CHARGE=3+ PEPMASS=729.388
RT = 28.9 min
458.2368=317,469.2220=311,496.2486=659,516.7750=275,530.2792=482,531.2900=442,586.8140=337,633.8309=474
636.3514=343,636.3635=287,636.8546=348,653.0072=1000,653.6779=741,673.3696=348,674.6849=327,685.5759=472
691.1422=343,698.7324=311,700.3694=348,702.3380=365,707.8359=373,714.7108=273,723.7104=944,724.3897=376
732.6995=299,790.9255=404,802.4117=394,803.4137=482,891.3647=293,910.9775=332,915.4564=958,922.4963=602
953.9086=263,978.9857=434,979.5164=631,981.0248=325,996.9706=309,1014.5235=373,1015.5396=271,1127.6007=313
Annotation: y6 (673.3696), y8 +NQ (915.4564), y8^2 (458.2368), y9 +V (1014.5235), y10 +L (1127.6007), y17^3 (653.0072), b4 (496.2486), b8 (922.4963), b9^2 +H (530.2792), b10^2 +L (586.8140), b11^2 +V (636.3635), precursor-NH3^3 (723.7104)
Proposed sequence: TKHELEALHLVNQEALNAR
Match confidence: 0.90
Other possibilities: -
Formula: C94H156N30O30
Calculated monoisotopic mass: 2185.1604 Da
Intensity explained: 39%
Bond coverage: 7 of 18

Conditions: Sample conditions: organism: Macaca fascicularis; material: sperm. The protease here was trypsin. MS used: timsTOF Pro.